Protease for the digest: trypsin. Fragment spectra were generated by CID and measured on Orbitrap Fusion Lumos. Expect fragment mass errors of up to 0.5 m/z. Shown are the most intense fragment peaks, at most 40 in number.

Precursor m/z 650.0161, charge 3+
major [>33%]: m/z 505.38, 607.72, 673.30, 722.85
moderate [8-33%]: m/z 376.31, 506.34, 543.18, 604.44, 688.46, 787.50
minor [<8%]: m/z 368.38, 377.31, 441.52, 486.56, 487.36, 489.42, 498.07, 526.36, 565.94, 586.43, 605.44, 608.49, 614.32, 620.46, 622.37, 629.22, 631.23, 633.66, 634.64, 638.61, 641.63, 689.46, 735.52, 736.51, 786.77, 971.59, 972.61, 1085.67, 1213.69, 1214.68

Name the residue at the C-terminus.
Lysine [K].

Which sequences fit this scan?
(+229.16)-ESELPADLEMVEK(+229.16), very high

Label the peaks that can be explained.
368.38	y4(2+)
376.31	y1
377.31	y1 M+1
486.56	b7(2+)
487.36	y2-H2O
489.42	y6(2+)
505.38	y2
506.34	y2 M+1
543.18	b8(2+)
586.43	y3-H2O
604.44	y3
605.44	y3 M+1
607.72	b9(2+)
673.30	b10(2+)
688.46	b4
689.46	b4 M+1
722.85	b11(2+)
735.52	y4
736.51	y4 M+1
971.59	b7
1213.69	b9

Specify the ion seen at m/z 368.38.
Ion: y4(2+). m/z: 368.38. Corresponds to the last 4 residues (MVEK), charge 2+.

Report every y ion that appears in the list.
y1, y2, y3, y4 and y6.

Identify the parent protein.
E3 ubiquitin-protein ligase UBR2 (UBR2, Q8IWV8), residues 211 to 223.

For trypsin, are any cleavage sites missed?
No missed sites.